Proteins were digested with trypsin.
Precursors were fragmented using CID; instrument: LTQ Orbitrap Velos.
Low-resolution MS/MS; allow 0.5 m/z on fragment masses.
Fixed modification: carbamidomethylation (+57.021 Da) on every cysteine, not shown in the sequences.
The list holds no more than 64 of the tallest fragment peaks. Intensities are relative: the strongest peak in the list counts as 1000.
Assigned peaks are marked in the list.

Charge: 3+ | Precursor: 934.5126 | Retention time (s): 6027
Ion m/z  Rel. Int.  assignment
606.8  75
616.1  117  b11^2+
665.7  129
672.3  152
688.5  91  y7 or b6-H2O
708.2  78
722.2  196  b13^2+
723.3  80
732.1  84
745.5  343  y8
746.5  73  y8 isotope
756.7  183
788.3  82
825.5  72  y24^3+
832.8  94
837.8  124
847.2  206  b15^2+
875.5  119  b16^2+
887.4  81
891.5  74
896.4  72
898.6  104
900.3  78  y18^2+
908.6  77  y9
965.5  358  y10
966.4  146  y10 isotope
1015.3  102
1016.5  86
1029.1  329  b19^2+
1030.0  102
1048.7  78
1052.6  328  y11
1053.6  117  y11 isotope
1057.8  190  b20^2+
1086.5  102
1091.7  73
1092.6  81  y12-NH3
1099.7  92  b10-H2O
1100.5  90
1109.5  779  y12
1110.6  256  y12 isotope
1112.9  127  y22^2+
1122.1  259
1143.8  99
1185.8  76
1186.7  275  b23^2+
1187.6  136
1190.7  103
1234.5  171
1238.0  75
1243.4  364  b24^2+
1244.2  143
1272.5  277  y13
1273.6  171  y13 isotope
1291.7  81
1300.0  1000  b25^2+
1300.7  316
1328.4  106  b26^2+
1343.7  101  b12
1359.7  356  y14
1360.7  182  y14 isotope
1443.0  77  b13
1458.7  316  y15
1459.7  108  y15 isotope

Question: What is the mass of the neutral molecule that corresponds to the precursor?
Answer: Result 2800.516 Da; calc: (m/z − 1.00728) × 3.

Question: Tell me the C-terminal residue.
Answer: K (lysine).

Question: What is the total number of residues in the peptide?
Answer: The peptide is 27 residues long.

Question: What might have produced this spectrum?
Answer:
* TIILHKPAENLIVSYGSGYGGNSLLGK [near certain]